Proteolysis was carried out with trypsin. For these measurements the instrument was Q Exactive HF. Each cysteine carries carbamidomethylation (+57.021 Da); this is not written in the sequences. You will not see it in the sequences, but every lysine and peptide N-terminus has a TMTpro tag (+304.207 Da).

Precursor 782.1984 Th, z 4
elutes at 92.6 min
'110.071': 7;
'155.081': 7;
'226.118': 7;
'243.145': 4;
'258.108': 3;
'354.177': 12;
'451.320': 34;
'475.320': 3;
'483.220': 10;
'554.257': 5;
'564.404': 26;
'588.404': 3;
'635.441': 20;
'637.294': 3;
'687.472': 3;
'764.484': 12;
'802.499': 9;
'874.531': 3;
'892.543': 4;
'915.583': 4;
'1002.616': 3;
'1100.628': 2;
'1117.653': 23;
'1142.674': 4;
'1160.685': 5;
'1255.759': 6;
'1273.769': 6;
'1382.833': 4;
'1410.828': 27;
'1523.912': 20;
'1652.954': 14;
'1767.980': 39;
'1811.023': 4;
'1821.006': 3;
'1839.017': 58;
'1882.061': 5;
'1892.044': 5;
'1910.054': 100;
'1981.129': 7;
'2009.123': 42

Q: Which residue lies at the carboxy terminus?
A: Lysine (K).

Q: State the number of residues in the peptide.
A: 25 residues long.

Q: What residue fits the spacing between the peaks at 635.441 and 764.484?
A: Difference 129.043, in line with glutamate (E) (residue mass 129.043).

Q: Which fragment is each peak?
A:
451.320: y1
564.404: y2
635.441: y3
764.484: y4
892.543: y5
1117.653: y8
475.320: b2
588.404: b3
687.472: b4
802.499: b5
915.583: b6
1002.616: b7
1160.685: b9
1273.769: b10
1410.828: b11
1523.912: b12
1652.954: b13
1767.980: b14
1839.017: b15
1910.054: b16
2009.123: b17
874.531: y5-18
1100.628: y8-17
1142.674: b9-18
1255.759: b10-18
1821.006: b15-18
1892.044: b16-18
1382.833: a11
1811.023: a15
1882.061: a16
1981.129: a17
155.081: int PG
226.118: int PGA
258.108: int QE
354.177: int PGAQ
483.220: int PGAQE
554.257: int PGAQEA
110.071: immonium H

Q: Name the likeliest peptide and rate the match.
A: AVLVDLSGTLHIEDAAVPGAQEALK
Match confidence: high

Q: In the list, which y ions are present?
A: y1, y2, y3, y4, y5 and y8.

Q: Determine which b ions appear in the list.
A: b2, b3, b4, b5, b6, b7, b9, b10, b11, b12, b13, b14, b15, b16 and b17.

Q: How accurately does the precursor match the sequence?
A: Theoretical m/z = 782.1980, thus error = +0.5 ppm.